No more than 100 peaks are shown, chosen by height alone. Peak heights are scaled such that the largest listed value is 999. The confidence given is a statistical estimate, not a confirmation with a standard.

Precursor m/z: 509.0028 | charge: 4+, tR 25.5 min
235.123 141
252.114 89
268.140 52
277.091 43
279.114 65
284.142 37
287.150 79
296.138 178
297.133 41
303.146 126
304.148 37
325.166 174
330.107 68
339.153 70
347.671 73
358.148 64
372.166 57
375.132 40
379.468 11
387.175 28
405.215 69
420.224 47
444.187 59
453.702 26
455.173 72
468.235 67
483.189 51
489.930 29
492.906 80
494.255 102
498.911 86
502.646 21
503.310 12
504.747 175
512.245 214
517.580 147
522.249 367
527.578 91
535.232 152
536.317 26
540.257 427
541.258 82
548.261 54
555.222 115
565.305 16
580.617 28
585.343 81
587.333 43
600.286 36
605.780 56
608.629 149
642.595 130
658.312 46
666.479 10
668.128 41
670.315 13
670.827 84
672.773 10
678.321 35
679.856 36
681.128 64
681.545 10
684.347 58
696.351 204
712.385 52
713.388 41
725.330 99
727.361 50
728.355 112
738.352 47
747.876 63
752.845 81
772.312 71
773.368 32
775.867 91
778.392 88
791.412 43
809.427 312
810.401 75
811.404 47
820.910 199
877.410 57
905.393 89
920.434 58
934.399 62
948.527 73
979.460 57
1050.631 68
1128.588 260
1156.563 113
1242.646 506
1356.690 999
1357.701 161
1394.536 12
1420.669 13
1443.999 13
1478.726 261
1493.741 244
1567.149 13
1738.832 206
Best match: (cam)-HTPFHNNYRPQFYVR
Conf.: tentative, 40%
Other possibilities: H(cam)TPFHNNYRPQFYVR [speculative, 30%]
The fragments leave the site open.
Measured neutral mass: 2031.982 Da
Fragment matches (top candidate):
268.140  a2
296.138  b2
387.175  b6-18(2+)
405.215  y6(2+)
420.224  y3-17
504.747  prec-17(4+)
522.249  b4-18
540.257  b4
541.258  b4 M+1
548.261  NNYR internal
712.385  y5
713.388  y5 M+1
725.330  b11(2+)
809.427  y6
820.910  y12(2+)
877.410  a7
905.393  b7
1128.588  y8
1242.646  y9
1356.690  y10
1357.701  y10 M+1
1493.741  y11

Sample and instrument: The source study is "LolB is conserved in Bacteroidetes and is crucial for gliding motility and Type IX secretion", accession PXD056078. The specimen is from Flavobacterium johnsoniae. The digesting enzyme was trypsin. For these measurements the instrument was timsTOF Pro.